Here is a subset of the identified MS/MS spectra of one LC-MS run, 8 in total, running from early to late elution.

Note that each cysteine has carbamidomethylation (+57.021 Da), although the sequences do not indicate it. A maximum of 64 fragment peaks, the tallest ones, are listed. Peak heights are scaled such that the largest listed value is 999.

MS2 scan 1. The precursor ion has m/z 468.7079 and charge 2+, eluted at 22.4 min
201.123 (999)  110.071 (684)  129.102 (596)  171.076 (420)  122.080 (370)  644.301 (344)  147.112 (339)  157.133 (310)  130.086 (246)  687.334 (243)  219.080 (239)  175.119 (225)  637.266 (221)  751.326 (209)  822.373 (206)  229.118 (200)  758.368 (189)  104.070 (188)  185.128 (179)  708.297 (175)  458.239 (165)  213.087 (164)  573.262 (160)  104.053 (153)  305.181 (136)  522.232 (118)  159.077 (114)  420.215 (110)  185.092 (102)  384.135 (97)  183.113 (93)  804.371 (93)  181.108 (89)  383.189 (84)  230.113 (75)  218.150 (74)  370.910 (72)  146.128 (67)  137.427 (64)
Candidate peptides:
* DLADAM(ox)ER (confidence 0.98)
Peak identities:
mz,ion
175.119,y1
522.232,y4
637.266,y5
708.297,y6
229.118,b2
458.239,y4-CH4SO
573.262,y5-CH4SO
644.301,y6-CH4SO
201.123,a2
104.053,immonium M

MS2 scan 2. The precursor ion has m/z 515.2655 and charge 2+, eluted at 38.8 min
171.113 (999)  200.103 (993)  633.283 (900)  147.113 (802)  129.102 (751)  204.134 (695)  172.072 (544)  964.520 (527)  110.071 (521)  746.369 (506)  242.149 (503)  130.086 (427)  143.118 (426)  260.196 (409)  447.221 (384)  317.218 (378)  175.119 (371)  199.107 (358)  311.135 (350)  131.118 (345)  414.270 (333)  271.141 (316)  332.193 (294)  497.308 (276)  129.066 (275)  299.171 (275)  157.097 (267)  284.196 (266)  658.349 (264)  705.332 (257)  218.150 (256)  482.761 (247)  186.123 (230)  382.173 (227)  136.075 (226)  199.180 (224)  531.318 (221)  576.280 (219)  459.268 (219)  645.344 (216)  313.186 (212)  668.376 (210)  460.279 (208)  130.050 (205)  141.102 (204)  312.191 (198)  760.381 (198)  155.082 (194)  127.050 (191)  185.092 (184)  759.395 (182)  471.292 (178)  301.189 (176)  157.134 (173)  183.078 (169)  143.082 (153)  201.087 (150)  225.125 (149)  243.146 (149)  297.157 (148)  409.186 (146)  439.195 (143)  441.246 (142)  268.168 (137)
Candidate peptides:
* GNVNWVNAR (confidence 0.90)
Peak identities:
mz,ion
175.119,y1
459.268,y4
645.344,y5
759.395,y6
172.072,b2
271.141,b3
243.146,a3

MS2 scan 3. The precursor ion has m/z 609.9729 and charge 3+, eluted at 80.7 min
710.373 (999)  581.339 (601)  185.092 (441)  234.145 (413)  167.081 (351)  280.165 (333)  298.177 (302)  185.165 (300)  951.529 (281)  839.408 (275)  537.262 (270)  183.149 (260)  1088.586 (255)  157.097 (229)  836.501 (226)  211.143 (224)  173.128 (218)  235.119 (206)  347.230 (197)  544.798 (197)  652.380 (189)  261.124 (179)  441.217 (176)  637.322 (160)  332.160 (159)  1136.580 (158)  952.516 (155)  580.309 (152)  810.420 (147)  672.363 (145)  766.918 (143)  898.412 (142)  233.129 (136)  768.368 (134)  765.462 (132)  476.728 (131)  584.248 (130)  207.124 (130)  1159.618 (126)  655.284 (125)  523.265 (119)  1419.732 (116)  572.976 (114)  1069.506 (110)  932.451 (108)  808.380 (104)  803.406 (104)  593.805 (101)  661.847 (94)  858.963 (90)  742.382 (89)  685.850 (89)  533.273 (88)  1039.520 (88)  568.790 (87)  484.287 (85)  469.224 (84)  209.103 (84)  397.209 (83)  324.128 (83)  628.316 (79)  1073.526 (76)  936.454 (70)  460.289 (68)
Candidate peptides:
* VIGPSFSAHEMPDVVSR (confidence 0.90)
Peak identities:
mz,ion
460.289,y4
672.363,y6
803.406,y7
932.451,y8
1069.506,y9
808.380,y15++
185.165,a2

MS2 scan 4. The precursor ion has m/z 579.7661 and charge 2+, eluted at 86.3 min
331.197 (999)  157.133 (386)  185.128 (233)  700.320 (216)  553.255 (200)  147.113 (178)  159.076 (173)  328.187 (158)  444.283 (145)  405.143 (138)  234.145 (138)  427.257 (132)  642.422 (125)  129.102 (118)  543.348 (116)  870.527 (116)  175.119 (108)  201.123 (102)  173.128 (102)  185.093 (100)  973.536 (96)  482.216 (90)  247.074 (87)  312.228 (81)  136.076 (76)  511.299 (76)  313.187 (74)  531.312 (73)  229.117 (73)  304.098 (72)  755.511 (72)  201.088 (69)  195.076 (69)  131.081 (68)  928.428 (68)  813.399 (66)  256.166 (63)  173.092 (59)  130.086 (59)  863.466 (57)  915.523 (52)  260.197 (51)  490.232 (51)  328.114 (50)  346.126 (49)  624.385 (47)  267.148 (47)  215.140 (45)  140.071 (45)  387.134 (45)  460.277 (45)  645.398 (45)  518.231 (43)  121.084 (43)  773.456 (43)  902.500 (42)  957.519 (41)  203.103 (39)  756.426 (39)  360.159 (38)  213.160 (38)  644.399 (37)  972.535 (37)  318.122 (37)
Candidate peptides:
* ETDLFAFCR (confidence 0.90)
Peak identities:
mz,ion
175.119,y1
482.216,y3
553.255,y4
700.320,y5
813.399,y6
928.428,y7
346.126,b3
318.122,y2-NH3
328.114,b3-H2O
203.103,a2
Likely interfering peptide: ALAEQLAAELK/2 at m/z 578.83, with y1 147.113, b2 185.128, b3 256.166, y2 260.197, y4 460.277, y5 531.312, y6 644.399, y9 972.535

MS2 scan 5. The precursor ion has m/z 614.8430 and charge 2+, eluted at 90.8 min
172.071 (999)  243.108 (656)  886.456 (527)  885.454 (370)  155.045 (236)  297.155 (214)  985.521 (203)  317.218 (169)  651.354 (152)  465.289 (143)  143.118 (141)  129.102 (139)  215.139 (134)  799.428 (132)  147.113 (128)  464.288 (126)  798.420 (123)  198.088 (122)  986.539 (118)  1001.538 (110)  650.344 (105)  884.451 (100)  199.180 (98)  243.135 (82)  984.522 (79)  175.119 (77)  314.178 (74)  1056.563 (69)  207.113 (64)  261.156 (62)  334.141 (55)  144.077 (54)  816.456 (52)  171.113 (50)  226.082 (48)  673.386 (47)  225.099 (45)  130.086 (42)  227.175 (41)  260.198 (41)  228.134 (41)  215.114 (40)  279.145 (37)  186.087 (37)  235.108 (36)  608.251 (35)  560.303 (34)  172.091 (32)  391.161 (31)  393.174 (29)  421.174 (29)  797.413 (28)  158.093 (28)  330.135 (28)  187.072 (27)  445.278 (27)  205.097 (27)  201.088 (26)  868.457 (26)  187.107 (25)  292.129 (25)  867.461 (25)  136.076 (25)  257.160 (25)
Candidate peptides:
* LEAELLDAINK (confidence 0.90)
Peak identities:
mz,ion
147.113,y1
261.156,y2
445.278,y4
560.303,y5
673.386,y6
986.539,y9
243.135,b2
129.102,y1-H2O
130.086,y1-NH3
215.139,a2
Likely interfering peptide: GNAVSFGEFGLK/2 at m/z 613.31, with b2 172.071, b3 243.108, y2 260.198, y3 317.218, y4 464.288, y8 884.451

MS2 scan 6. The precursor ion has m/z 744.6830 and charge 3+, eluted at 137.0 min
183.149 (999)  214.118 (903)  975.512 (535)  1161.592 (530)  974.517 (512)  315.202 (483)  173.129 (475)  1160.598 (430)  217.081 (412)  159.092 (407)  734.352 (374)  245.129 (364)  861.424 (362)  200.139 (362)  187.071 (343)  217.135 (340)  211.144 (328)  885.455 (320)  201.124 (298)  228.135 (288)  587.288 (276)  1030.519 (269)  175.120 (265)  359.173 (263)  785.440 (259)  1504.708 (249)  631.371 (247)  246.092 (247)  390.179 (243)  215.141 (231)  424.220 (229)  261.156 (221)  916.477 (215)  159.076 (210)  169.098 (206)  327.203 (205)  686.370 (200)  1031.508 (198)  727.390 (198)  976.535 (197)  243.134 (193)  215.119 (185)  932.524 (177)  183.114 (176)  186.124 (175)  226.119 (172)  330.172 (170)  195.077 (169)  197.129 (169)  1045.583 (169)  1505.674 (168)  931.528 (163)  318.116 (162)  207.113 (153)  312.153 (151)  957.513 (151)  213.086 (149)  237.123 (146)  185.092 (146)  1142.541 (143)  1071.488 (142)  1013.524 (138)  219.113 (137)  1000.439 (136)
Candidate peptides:
* GEMLSFPFNSSTTVFYYNK (confidence 0.90)
Peak identities:
mz,ion
261.156,y2
424.220,y3
587.288,y4
734.352,y5
187.071,b2
318.116,b3
159.076,a2

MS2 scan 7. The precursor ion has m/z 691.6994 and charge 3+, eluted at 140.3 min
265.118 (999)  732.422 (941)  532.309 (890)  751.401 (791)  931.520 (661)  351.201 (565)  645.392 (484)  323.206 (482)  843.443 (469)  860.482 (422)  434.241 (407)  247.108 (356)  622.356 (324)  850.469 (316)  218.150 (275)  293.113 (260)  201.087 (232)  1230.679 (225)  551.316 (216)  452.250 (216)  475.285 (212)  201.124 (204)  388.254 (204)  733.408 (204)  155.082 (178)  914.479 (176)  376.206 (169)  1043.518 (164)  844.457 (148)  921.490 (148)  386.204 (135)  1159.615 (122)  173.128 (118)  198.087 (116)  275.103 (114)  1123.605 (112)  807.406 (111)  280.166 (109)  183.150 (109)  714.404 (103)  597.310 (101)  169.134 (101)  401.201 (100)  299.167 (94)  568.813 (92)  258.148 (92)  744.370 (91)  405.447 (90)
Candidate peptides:
* EYPGPVTVAEVAQSIGSGLAK (confidence 0.99)
Peak identities:
mz,ion
218.150,y2
388.254,y4
475.285,y5
532.309,y6
645.392,y7
323.206,y7++
732.422,y8
860.482,y9
931.520,y10
1159.615,y12
1230.679,y13
293.113,b2
744.370,b7
914.479,b9
1043.518,b10
201.124,y2-NH3
258.148,y6-NH3++
714.404,y8-H2O
843.443,y9-NH3
275.103,b2-H2O
265.118,a2
155.082,internal PG
201.087,internal AE
351.201,internal PGPV
386.204,internal VAQS
401.201,internal TVAE
452.250,internal PGPVT
551.316,internal PGPVTV

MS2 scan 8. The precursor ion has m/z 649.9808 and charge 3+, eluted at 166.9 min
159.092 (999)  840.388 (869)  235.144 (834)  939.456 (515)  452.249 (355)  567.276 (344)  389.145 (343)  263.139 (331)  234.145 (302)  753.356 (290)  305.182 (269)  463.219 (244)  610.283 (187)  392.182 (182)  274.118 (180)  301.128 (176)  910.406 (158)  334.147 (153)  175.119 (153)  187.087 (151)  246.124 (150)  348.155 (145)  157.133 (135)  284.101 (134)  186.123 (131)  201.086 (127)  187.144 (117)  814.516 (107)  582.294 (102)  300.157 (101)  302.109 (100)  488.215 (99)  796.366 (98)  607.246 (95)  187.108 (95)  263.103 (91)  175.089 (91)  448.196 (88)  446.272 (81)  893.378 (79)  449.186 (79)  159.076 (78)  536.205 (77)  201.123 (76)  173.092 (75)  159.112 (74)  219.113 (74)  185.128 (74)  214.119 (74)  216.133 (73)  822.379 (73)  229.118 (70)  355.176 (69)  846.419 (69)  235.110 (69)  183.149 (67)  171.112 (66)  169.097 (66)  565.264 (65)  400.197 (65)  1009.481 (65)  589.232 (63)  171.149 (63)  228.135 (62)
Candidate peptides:
* YVEAFWNVVSWDFASK (confidence 0.99)
Peak identities:
mz,ion
234.145,y2
305.182,y3
452.249,y4
567.276,y5
753.356,y6
840.388,y7
939.456,y8
263.139,b2
392.182,b3
463.219,b4
610.283,b5
796.366,b6
910.406,b7
1009.481,b8
216.133,y2-H2O
822.379,y7-H2O
893.378,b7-NH3
235.144,a2
582.294,a5
159.076,internal AS
159.112,internal VS-CO
169.097,internal VS-H2O
173.092,internal EA-CO
186.123,internal NV-CO
187.108,internal VS
201.086,internal EA
201.123,internal VE-CO
214.119,internal NV
219.113,internal AF
229.118,internal VE
235.110,internal DF-CO
246.124,internal SW-CO
263.103,internal DF
274.118,internal SW
300.157,internal VEA
301.128,internal WN
348.155,internal EAF
389.145,internal SWD
400.197,internal WNV
448.196,internal FWN
488.215,internal VSWD
159.092,immonium W

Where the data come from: The sample was taken from Cupriavidus metallidurans CH34. Ultrasonication, ultracentrifugation into soluble and membrane fractions, SP3 digestion with trypsin/Lys-C, C18 cleanup; 180 min nanoLC gradient, Orbitrap Exploris 480 with FAIMS, label-free. The sample: medium: Tris-buffered mineral salt medium with sodium gluconate. The proteins had been digested by trypsin. Fragmentation was carried out by HCD, with Orbitrap Exploris 480 as the instrument.